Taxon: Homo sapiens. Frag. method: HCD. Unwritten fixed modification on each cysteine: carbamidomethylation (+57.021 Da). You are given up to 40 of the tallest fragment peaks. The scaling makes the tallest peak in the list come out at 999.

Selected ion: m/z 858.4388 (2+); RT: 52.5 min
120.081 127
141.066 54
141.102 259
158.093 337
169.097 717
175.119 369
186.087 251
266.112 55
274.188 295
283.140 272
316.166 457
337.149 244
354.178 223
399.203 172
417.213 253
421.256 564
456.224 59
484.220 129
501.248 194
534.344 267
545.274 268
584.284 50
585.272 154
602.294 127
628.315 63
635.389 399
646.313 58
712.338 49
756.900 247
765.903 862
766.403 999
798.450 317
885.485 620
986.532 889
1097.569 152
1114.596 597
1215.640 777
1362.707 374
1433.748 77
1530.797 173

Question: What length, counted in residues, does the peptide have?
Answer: 15 residues.

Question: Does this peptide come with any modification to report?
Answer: The answer is no.

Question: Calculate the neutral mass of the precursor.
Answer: Neutral mass: 1714.863 Da; formula: (m/z − 1.00728) × 2.

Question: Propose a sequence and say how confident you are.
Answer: NAPAFTQTSYTLFVR
Assignment confidence: near certain, 99%

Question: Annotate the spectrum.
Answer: F immonium 120.081 | int(AP-CO) 141.102 | a2+ 158.093 | int(AP) 169.097 | y1+ 175.119 | b2+ 186.087 | b3-NH3+ 266.112 | y2+ 274.188 | b3+ 283.140 | int(PAF) 316.166 | b4-NH3+ 337.149 | b4+ 354.178 | int(PAFT) 417.213 | y3+ 421.256 | b5-NH3+ 484.220 | b5+ 501.248 | y4+ 534.344 | int(PAFTQ) 545.274 | b6-H2O+ 584.284 | b6-NH3+ 585.272 | b6+ 602.294 | y5+ 635.389 | b7-H2O+ 712.338 | y13-H2O++ 756.900 | y13++ 765.903 | y13++ iso1 766.403 | y6+ 798.450 | y7+ 885.485 | y8+ 986.532 | y9-NH3+ 1097.569 | y9+ 1114.596 | y10+ 1215.640 | y11+ 1362.707 | y12+ 1433.748 | y13+ 1530.797

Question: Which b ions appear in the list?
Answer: b2, b3, b4, b5 and b6.

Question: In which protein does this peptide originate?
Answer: Protocadherin beta-15 (PCDHB15, Q9Y5E8), residues 447 to 461; it is shared, with other genes numbering 9.

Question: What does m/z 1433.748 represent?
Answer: The annotation at m/z 1433.748 is y12+, which stands for the last 12 residues (AFTQTSYTLFVR), charge 1+.